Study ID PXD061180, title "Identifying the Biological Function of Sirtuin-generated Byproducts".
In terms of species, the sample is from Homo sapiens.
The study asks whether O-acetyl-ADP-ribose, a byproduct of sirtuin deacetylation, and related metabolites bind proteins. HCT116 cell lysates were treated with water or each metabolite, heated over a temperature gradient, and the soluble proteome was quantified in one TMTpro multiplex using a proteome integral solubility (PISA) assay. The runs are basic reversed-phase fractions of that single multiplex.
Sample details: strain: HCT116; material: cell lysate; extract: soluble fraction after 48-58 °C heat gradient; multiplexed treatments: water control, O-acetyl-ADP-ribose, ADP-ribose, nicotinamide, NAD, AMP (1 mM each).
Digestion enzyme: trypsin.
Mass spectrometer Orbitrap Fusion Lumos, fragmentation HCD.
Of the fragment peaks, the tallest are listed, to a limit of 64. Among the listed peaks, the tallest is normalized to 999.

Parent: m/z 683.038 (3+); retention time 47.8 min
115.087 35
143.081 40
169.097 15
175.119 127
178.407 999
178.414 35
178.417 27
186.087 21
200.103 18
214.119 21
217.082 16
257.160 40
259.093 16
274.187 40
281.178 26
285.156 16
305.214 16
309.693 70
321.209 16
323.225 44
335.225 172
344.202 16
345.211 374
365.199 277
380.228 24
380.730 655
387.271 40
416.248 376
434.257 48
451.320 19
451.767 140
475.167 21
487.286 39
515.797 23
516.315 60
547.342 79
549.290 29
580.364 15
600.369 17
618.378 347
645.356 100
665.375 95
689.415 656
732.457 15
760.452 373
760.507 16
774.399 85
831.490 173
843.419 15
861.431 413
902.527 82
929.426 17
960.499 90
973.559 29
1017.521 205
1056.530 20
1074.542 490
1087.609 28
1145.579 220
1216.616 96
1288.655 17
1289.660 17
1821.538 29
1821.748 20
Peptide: (tmtpro)-ELAAAAAAGGVSEEELVR
Certainty: almost certain, 99%
Elemental formula: C81[13C]7H148N22[15N]2O31; Explained intensity: 53%; Bonds covered: 17 of 17; Protein match: Tumor necrosis factor alpha-induced protein 2 (TNFAIP2, Q03169); Location: 103-120; Protein's organism: Homo sapiens
Annotation: 175.12 (y1), 274.19 (y2), 387.27 (y3), 516.32 (y4), 645.36 (y5), 774.40 (y6), 861.43 (y7), 960.50 (y8), 1017.52 (y9), 1074.54 (y10), 1145.58 (y11), 1216.62 (y12), 434.26 (b1), 547.34 (b2), 618.38 (b3), 689.42 (b4), 760.45 (b5), 831.49 (b6), 902.53 (b7), 973.56 (b8), 1087.61 (b10), 257.16 (y2-NH3), 843.42 (y7-H2O), 1056.53 (y10-H2O), 600.37 (b3-H2O), 732.46 (a5), 115.09 (int. AA-CO), 143.08 (int. AA), 186.09 (int. AGG), 200.10 (int. AAG), 214.12 (int. AAA), 217.08 (int. SE), 259.09 (int. EE), 285.16 (int. AAAA), 475.17 (int. SEEE), 305.21 (whole tag)